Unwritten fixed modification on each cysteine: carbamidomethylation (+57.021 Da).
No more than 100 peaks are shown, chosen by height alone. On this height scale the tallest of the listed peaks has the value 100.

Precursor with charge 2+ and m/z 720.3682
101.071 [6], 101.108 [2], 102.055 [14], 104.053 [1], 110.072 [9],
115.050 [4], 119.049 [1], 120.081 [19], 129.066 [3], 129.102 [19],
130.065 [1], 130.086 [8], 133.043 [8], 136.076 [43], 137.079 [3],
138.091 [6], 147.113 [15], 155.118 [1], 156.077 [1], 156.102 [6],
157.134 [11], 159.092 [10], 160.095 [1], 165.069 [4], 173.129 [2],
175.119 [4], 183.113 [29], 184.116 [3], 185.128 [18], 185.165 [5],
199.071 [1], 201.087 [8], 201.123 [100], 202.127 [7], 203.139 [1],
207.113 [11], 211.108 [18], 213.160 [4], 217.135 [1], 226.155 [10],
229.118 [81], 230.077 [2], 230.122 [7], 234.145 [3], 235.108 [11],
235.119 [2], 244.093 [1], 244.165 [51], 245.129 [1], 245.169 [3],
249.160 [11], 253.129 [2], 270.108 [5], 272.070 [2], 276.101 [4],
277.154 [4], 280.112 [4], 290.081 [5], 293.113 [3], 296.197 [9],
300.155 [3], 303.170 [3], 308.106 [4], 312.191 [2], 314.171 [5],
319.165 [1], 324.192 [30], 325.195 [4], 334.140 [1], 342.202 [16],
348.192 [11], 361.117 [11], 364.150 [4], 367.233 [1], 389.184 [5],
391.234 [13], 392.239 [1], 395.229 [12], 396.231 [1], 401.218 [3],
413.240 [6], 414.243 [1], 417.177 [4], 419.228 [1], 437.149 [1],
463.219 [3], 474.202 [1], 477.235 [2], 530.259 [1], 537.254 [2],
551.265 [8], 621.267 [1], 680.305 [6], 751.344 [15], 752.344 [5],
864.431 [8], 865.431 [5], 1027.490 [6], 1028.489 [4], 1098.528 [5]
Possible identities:
1. EVIAYIAECFPK (99%)
Elemental formula: C67H102N14O19S; Calculated monoisotopic mass: 1438.7166 Da; Precursor error: +3.6 ppm; Intensity explained: 81%; Bonds covered: 10 of 11; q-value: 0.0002; Protein: RNA chaperone ProQ (proQ, A0AAW4AGL3); Taxon: Vibrio anguillarum; Order not fixed by the main ion series: E1-V2
Fragment assignments: [(147.113, "y1"), (244.165, "y2"), (391.234, "y3"), (551.265, "y4"), (680.305, "y5"), (751.344, "y6"), (864.431, "y7"), (1027.490, "y8"), (1098.528, "y9"), (229.118, "b2"), (342.202, "b3"), (413.240, "b4"), (129.102, "y1-H2O"), (130.086, "y1-NH3"), (226.155, "y2-H2O"), (211.108, "b2-H2O"), (324.192, "b3-H2O"), (395.229, "b4-H2O"), (102.055, "a1"), (201.123, "a2"), (157.134, "IA-CO internal"), (185.128, "IA internal"), (185.165, "VI-CO internal"), (201.087, "AE internal"), (207.113, "AY-CO internal"), (213.160, "VI internal"), (217.135, "FP-CO internal"), (235.108, "AY internal"), (245.129, "FP internal"), (249.160, "YI-CO internal"), (272.070, "EC-H2O internal"), (277.154, "YI internal"), (280.112, "CF-CO internal"), (290.081, "EC internal"), (308.106, "CF internal"), (314.171, "IAE internal"), (348.192, "IAY internal"), (361.117, "AEC internal"), (419.228, "AYIA internal"), (437.149, "ECF internal"), (474.202, "IAEC internal"), (477.235, "YIAE internal"), (101.108, "immonium K"), (120.081, "immonium F"), (133.043, "immonium C(cam)"), (136.076, "immonium Y"), (137.079, "immonium Y 13C"), (202.127, "a2 13C"), (230.122, "b2 13C"), (245.169, "y2 13C"), (325.195, "b3-H2O 13C"), (392.239, "y3 13C"), (396.231, "b4-H2O 13C"), (414.243, "b4 13C"), (752.344, "y6 13C"), (865.431, "y7 13C"), (1028.489, "y8 13C")]

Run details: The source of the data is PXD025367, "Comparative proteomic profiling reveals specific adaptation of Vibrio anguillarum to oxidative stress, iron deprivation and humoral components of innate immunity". The analysed material came from Vibrio anguillarum. The peptides result from digestion with trypsin. Tandem mass spectra were obtained on Q Exactive by means of HCD fragmentation.